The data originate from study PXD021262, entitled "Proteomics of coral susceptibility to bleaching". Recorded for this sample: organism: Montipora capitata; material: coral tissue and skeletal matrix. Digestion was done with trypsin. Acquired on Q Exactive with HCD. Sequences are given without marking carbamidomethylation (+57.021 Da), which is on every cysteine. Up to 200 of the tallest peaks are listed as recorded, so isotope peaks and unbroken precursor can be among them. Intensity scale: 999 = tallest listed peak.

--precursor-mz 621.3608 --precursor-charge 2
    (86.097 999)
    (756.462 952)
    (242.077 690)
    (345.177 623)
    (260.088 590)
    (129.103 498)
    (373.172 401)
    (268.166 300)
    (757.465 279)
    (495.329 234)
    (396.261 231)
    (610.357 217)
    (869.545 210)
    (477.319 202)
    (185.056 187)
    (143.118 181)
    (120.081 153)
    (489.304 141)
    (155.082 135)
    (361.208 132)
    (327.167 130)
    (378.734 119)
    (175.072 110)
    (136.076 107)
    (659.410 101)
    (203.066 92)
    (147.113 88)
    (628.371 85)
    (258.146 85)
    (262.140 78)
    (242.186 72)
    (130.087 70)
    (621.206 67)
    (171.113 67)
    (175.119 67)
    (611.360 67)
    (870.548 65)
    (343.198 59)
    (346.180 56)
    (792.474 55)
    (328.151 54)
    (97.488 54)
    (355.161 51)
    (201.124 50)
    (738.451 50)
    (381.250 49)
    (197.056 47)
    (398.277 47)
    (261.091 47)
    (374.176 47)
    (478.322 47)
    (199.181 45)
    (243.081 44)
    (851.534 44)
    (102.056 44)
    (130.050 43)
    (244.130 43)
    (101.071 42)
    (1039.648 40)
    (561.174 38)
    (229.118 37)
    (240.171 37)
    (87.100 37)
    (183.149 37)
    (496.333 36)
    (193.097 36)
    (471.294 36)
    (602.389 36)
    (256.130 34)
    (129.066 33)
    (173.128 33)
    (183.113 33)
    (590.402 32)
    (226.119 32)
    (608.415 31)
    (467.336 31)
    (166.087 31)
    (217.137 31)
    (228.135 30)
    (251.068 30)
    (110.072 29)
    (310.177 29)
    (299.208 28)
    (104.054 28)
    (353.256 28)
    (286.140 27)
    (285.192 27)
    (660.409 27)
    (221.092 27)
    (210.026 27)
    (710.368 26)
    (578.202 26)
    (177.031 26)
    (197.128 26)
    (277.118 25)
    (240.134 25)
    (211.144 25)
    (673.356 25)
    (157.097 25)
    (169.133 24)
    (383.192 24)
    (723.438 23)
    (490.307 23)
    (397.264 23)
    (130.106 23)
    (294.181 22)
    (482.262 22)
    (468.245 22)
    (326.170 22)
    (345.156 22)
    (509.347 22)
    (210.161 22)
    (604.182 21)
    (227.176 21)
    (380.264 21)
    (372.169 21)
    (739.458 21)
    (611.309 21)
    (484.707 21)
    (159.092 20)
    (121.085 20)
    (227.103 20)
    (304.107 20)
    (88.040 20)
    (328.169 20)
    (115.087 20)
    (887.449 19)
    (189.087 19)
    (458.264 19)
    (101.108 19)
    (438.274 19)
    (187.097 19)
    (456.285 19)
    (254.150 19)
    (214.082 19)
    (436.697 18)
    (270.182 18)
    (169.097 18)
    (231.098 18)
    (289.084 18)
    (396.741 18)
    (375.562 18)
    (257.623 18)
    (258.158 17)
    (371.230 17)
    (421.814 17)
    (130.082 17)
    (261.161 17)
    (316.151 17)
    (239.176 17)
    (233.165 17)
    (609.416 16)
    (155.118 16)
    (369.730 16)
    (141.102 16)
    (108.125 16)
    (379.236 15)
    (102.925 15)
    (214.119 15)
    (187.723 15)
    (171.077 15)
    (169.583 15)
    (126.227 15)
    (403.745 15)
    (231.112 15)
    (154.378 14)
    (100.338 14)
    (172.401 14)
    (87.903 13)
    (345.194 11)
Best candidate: ESGVLPGIKVDK, 0.99
Elemental formula: C55H96N14O18
Error: +3.5 ppm
Share of listed intensity explained: 54%
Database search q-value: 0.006
Precursor neutral mass: 1240.707 Da
Order taken from the database: E1-V4
What each peak is: y1 at 147.113 | y2 at 262.140 | y3 at 361.208 | y4 at 489.304 | y5 at 602.389 | y6 at 659.410 | y7 at 756.462 | y7^2 at 378.734 | y8 at 869.545 | b4 at 373.172 | y1-H2O at 129.103 | y1-NH3 at 130.087 | y2-H2O at 244.130 | y3-H2O at 343.198 | y4-H2O at 471.294 | y7-H2O at 738.451 | y7-H2O^2 at 369.730 | y8-H2O at 851.534 | b4-H2O at 355.161 | b5-H2O at 468.245 | a1 at 102.056 | a2 at 189.087 | a4 at 345.177 | internal LPG at 268.166 | internal GVL at 270.182 | internal GIK at 299.208 | internal LPGI at 381.250 | internal PGIK at 396.261 | internal GIKV at 398.277 | internal IKVD at 456.285 | internal PGIKV at 495.329 | internal PGIKVD at 610.357 | immonium L/I at 86.097 | immonium D at 88.040 | immonium K at 101.108 | immonium L/I iso1 at 87.100 | a4 iso1 at 346.180 | b4 iso1 at 374.176 | y7^2 iso1 at 379.236 | internal PGIK iso1 at 397.264 | y4 iso1 at 490.307 | internal PGIKV iso1 at 496.333 | internal PGIKVD iso1 at 611.360 | y6 iso1 at 660.409 | y7-H2O iso1 at 739.458 | y7 iso1 at 757.465 | y8 iso1 at 870.548